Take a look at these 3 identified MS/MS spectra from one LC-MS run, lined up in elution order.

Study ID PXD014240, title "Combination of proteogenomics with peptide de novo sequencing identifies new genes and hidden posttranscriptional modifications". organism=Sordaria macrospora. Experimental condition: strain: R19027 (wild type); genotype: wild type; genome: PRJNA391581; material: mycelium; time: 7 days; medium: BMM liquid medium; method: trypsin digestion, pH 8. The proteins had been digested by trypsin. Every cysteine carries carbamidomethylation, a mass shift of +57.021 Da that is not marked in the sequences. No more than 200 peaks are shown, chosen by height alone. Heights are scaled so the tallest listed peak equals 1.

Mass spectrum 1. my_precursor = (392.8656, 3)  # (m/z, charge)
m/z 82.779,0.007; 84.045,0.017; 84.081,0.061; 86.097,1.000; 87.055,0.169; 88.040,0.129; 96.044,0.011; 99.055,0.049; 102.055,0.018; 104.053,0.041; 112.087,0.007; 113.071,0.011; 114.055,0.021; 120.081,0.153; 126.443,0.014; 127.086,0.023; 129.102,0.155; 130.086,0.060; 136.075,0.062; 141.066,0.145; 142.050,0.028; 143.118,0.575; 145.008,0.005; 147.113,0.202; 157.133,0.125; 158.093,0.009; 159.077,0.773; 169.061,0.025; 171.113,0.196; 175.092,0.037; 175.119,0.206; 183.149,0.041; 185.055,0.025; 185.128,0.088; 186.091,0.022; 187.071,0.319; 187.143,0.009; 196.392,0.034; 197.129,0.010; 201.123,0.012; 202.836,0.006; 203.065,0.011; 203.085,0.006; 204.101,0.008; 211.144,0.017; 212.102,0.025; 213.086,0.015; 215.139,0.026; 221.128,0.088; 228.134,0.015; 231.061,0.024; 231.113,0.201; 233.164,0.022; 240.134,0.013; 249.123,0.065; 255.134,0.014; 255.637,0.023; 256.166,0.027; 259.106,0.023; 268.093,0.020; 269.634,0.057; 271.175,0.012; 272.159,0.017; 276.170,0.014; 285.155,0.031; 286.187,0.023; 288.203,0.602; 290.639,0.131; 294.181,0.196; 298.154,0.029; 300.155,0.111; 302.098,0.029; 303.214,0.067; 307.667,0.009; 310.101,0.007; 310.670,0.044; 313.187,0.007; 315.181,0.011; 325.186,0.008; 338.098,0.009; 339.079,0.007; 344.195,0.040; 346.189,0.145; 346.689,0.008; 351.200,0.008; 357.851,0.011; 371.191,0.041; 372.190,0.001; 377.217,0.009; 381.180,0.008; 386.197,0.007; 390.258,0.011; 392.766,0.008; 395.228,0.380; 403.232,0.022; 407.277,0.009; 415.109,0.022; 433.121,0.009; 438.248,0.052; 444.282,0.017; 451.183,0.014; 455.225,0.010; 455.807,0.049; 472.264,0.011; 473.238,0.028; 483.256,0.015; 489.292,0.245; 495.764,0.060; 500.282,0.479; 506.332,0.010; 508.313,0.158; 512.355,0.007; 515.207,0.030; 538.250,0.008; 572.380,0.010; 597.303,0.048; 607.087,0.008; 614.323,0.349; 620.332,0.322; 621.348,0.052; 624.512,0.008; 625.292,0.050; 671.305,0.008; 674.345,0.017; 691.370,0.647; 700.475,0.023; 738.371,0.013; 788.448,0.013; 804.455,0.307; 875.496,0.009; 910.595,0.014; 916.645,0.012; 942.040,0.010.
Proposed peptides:
1. DADALAMWKR [99%]
Peak identities: K-NH3 immonium = 84.081; L/I immonium = 86.097; a1+ = 88.040; M immonium = 104.053; R-NH3 immonium = 112.087; AL-CO internal = 157.133; y1-NH3+ = 158.093; a2+ = 159.077; b2-H2O+ = 169.061; AM-CO internal = 175.092; y1+ = 175.119; AL internal = 185.128; b2+ = 187.071; AM internal = 203.085; ALA internal = 256.166; y2-NH3+ = 286.187; DAL internal = 300.155; b3+ = 302.098; y2+ = 303.214; y4++ = 310.670; WK internal = 315.181; y5++ = 346.189; y5++ isotope = 346.689; ADAL internal = 371.191; ADAL internal isotope = 372.190; y7++ = 438.248; y3-NH3+ = 472.264; y3+ = 489.292; y8++ = 495.764; y4+ = 620.332; y5-NH3+ = 674.345; y5+ = 691.370; y6+ = 804.455; y7+ = 875.496

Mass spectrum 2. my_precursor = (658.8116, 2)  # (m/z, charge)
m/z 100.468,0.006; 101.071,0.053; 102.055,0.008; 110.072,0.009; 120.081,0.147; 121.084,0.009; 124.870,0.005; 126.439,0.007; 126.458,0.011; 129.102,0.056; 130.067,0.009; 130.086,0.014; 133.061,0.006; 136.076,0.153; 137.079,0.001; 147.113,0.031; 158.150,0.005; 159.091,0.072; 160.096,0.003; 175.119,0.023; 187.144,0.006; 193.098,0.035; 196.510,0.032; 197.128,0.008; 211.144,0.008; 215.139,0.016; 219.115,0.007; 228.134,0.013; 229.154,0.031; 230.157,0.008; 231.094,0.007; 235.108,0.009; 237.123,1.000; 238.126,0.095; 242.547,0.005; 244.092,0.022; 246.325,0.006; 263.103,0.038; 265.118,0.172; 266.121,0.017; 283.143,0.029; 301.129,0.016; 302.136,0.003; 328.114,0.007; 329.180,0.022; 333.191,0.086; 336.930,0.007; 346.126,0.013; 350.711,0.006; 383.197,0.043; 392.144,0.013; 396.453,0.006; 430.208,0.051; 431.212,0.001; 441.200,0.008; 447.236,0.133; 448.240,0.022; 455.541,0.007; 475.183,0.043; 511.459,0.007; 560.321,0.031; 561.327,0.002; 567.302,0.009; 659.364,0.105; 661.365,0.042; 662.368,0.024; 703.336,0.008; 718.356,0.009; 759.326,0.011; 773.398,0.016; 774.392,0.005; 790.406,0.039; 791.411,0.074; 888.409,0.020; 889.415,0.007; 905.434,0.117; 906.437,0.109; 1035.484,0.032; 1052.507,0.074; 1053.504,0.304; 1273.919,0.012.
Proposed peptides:
1. TYFDETINWK [99%]
Peak identities: E immonium = 102.055; F immonium = 120.081; F immonium isotope = 121.084; y1-H2O+ = 129.102; y1-NH3+ = 130.086; Y immonium = 136.076; Y immonium isotope = 137.079; y1+ = 147.113; W immonium = 159.091; W immonium isotope = 160.096; TI-CO internal = 187.144; TI-H2O internal = 197.128; TI internal = 215.139; IN internal = 228.134; FD-CO internal = 235.108; a2+ = 237.123; a2+ isotope = 238.126; FD internal = 263.103; b2+ = 265.118; b2+ isotope = 266.121; NW internal = 301.129; DET-H2O internal = 328.114; TIN internal = 329.180; y2+ = 333.191; DET internal = 346.126; FDE internal = 392.144; y3-NH3+ = 430.208; y3-NH3+ isotope = 431.212; y3+ = 447.236; y3+ isotope = 448.240; y4+ = 560.321; y4+ isotope = 561.327; y5+ = 661.365; y5+ isotope = 662.368; y6+ = 790.406; y7-NH3+ = 888.409; y7-NH3+ isotope = 889.415; y7+ = 905.434; y7+ isotope = 906.437; y8-NH3+ = 1035.484; y8+ = 1052.507

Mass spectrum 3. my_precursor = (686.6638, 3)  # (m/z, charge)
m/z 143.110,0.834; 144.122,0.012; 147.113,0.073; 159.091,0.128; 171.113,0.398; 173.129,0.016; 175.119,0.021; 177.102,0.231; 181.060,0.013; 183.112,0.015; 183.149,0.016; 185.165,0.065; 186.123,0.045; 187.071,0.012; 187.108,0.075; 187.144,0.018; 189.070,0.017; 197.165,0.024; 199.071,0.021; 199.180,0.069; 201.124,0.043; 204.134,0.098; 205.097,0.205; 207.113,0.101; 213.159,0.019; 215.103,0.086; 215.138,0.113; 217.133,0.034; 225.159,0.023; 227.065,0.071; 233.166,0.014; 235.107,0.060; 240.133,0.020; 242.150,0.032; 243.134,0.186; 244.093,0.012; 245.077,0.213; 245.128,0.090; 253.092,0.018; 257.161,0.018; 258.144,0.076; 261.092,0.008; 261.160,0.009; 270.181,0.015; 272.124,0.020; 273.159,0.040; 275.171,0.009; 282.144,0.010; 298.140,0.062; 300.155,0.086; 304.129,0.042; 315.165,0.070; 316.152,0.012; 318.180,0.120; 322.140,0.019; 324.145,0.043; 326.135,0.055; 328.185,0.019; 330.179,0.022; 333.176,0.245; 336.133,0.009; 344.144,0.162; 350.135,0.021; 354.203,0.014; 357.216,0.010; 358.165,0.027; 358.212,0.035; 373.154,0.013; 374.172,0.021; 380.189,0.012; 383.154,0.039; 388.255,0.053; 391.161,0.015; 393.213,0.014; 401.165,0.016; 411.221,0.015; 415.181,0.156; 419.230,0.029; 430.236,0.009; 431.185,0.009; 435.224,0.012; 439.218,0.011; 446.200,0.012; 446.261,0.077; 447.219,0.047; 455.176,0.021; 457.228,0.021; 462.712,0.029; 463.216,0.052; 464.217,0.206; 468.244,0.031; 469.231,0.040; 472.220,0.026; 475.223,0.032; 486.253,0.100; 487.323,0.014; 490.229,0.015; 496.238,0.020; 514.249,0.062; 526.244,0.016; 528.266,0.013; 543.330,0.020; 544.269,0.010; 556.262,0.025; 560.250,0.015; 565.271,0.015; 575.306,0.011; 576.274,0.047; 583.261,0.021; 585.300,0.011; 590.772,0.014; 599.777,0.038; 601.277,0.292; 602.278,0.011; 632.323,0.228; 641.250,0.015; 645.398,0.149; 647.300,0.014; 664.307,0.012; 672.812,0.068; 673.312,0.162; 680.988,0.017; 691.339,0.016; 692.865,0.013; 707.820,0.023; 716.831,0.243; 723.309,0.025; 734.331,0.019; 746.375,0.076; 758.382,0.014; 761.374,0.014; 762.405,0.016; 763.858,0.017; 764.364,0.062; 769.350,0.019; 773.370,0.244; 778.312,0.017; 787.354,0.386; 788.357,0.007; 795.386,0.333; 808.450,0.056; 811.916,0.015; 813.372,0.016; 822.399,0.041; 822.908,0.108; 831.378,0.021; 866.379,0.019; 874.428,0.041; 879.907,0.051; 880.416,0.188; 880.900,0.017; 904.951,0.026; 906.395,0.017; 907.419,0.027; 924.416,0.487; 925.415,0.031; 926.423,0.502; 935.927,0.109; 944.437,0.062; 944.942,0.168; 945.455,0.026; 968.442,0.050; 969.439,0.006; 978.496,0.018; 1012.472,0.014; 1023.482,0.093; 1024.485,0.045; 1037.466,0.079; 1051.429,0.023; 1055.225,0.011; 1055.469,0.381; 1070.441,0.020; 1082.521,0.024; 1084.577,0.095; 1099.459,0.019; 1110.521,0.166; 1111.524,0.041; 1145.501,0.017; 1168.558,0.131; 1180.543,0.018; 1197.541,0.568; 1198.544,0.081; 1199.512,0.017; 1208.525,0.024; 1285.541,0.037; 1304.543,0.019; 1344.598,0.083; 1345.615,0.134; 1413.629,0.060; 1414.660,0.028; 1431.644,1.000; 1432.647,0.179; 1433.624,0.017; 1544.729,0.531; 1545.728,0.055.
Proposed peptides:
1. GLEDVISFSSVHWHMGEK [98%]
Peak identities: y1+ = 147.113; W immonium = 159.091; b2+ = 171.113; IS-CO internal = 173.129; IS-H2O internal = 183.112; VI-CO internal = 185.165; GE internal = 187.071; SV internal = 187.108; MG internal = 189.070; IS internal = 201.124; SF-CO internal = 207.113; VI internal = 213.159; DV internal = 215.103; LE-CO internal = 215.138; ED-H2O internal = 227.065; SF internal = 235.107; LE internal = 243.134; ED internal = 245.077; y2-H2O+ = 258.144; b3-H2O+ = 282.144; b3+ = 300.155; SFS-H2O internal = 304.129; y3-H2O+ = 315.165; y3-NH3+ = 316.152; SFS internal = 322.140; HW internal = 324.145; EDV-H2O internal = 326.135; DVI internal = 328.185; y3+ = 333.176; EDV internal = 344.144; b4+ = 415.181; ISFS internal = 435.224; LEDV internal = 457.228; y7++ = 462.712; y4+ = 464.217; a5+ = 486.253; b5-H2O+ = 496.238; b5+ = 514.249; y5-H2O+ = 583.261; y5+ = 601.277; y5+ isotope = 602.278; y11++ = 672.812; prec-NH3+++ = 680.988; y12-NH3++ = 707.820; y13-H2O++ = 763.858; y6-H2O+ = 769.350; y6+ = 787.354; y6+ isotope = 788.357; y14++ = 822.399; y15++ = 879.907; y7-H2O+ = 906.395; y7+ = 924.416; y7+ isotope = 925.415; y16-NH3++ = 935.927; y16++ = 944.437; y8+ = 1023.482; y8+ isotope = 1024.485; y9+ = 1110.521; y9+ isotope = 1111.524; y10+ = 1197.541; y10+ isotope = 1198.544; y12-H2O+ = 1413.629; y12+ = 1431.644; y12+ isotope = 1432.647; y13+ = 1544.729; y13+ isotope = 1545.728
Apparently also in the isolation window: GFLEMYGELEGK/2 at m/z 686.83, with y2+ = 204.134; b2+ = 205.097; b3+ = 318.180; y4+ = 446.261; y5+ = 575.306; y6+ = 632.323; y7+ = 795.386; y8+ = 926.423; y9+ = 1055.469; y10+ = 1168.558